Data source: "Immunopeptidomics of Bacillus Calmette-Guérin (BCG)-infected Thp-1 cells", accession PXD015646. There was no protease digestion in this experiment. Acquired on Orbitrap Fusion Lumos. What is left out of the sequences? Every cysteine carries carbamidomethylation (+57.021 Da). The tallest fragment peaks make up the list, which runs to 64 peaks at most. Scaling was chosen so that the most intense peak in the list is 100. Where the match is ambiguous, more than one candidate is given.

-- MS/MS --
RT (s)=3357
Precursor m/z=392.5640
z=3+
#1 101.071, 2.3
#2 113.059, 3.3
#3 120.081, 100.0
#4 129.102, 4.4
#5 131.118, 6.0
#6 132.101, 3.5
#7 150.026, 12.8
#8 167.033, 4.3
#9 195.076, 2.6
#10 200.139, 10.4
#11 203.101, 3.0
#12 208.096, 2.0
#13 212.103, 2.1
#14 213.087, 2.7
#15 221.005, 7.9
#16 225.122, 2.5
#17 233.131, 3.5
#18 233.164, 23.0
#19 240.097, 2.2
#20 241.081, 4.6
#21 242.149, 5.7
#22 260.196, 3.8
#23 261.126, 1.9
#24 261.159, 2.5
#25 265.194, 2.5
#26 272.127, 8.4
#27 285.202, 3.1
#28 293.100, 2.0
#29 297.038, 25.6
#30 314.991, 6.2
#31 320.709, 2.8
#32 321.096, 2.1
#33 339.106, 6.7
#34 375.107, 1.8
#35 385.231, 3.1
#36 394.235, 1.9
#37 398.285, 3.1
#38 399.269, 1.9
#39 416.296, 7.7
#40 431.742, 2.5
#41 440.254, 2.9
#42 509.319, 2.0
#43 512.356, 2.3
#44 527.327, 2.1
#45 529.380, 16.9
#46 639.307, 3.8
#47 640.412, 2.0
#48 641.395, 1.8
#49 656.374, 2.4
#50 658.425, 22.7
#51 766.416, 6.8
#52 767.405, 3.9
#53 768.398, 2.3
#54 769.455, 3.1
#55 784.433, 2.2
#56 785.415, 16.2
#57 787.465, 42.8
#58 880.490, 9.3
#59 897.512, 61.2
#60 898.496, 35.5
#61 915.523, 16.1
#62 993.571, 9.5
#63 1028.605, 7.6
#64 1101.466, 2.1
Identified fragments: 101.071 (imm. Q), 120.081 (imm. F), 132.101 (y1), 200.139 (y3-NH3++), 233.164 (a2), 242.149 (internal-LQ), 260.196 (y2), 261.159 (b2), 265.194 (y4++), 285.202 (internal-RK), 320.709 (y5-H2O++), 385.231 (y6-H2O++), 394.235 (y6++), 398.285 (y3-H2O), 399.269 (y3-NH3), 416.296 (y3), 512.356 (y4-NH3), 527.327 (internal-ELRK), 529.380 (y4), 640.412 (y5-H2O), 641.395 (y5-NH3), 658.425 (y5), 769.455 (y6-H2O), 787.465 (y6), 897.512 (y7-H2O), 898.496 (y7-NH3), 915.523 (y7), 1028.605 (y8)
Best candidate: FLQEELRKL
Chance of being right: 99%
Could also be: -
Molecular formula: C54H90N14O15 | Precursor error: -0.7 ppm | Protein match: GRAM domain-containing protein 4 (GRAMD4, Q6IC98) | Location: 93-101 | Order taken from the database: none